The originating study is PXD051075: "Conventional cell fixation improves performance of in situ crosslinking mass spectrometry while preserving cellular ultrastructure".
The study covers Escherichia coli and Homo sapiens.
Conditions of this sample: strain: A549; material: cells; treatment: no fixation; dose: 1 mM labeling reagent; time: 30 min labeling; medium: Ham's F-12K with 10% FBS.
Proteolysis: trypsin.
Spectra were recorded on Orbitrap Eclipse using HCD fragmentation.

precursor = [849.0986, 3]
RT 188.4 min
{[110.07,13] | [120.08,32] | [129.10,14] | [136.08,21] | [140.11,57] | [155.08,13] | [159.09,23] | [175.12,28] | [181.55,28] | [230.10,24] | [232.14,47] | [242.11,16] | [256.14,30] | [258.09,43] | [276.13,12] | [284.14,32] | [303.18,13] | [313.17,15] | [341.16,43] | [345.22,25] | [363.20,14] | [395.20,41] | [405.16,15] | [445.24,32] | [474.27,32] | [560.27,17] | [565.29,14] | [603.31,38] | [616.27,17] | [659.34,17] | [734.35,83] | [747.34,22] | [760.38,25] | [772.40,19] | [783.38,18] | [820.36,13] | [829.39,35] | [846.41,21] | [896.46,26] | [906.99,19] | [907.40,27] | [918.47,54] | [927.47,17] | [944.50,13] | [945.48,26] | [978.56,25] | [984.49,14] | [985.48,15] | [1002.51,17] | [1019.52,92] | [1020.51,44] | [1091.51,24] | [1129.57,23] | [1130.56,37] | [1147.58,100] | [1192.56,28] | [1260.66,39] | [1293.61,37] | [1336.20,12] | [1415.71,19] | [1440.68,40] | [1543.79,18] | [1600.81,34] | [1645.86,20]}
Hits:
#1 QFASQANVVGPWIQTK(prop)MEEIGR (good, 90%)
Mods: propionylation on K16 | Elemental formula: C113H177N31O34S | Mass error: -2.2 ppm | From protein: Alpha-actinin-4 (ACTN4, O43707) | Position in protein: 653-674 | Taxon: Homo sapiens | Order not fixed by the main ion series: Q1-F2, A3-N7, P11-W12
Marked peaks: 1147.58 -> y9+, 1019.52 -> y8+, 734.35 -> y6+, 918.47 -> y7+, 232.14 -> y2+, 341.16 -> int. GPW, 1260.66 -> y10+, 603.31 -> y5+, 1130.56 -> y9-NH3+, 829.39 -> b8-NH3+, 1600.81 -> y13+, 474.27 -> y4+, 284.14 -> int. PW, 120.08 -> immonium F, 256.14 -> int. PW-CO, 175.12 -> y1+, 945.48 -> b9+, 345.22 -> y3+, 159.09 -> immonium W, 1129.57 -> y9-H2O+, 747.34 -> b7+, 846.41 -> b8+, 772.40 -> y12++, 1543.79 -> y12+, 1002.51 -> b10+, 616.27 -> b6-NH3+, 927.47 -> b9-H2O+, 985.48 -> b10-NH3+, 984.49 -> b10-H2O+, 565.29 -> y9-H2O++, 155.08 -> int. GP, 276.13 -> b2+